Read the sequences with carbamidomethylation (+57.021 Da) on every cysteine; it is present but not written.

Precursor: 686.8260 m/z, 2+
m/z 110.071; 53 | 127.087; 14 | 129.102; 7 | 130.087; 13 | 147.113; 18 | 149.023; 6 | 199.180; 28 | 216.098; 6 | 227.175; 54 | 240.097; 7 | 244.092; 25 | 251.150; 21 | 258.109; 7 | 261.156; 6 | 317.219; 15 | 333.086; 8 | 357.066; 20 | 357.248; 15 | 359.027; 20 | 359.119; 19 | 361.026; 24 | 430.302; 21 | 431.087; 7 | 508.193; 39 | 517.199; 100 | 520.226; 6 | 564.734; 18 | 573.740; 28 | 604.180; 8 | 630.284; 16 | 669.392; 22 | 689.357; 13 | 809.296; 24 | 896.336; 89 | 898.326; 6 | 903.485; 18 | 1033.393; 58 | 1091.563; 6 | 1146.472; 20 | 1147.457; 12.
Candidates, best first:
1) ILIHSCEQCGR: 99%
Formula: C55H93N19O18S2; Explained intensity: 63%; Backbone bonds with an ion: 6 of 10; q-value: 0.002; Precursor neutral mass: 1371.637 Da
Labelled peaks:
110.071	imm. H
199.180	a2
227.175	b2
240.097	int EQ-H2O
251.150	int IH
258.109	int EQ
508.193	y8-H2O++
517.199	y8++
520.226	y4
564.734	y9-H2O++
573.740	y9++
630.284	y10++
809.296	y6
896.336	y7
1033.393	y8
1146.472	y9

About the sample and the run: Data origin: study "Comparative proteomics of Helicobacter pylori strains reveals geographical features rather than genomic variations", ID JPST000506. The peptides come from proteins digested with trypsin.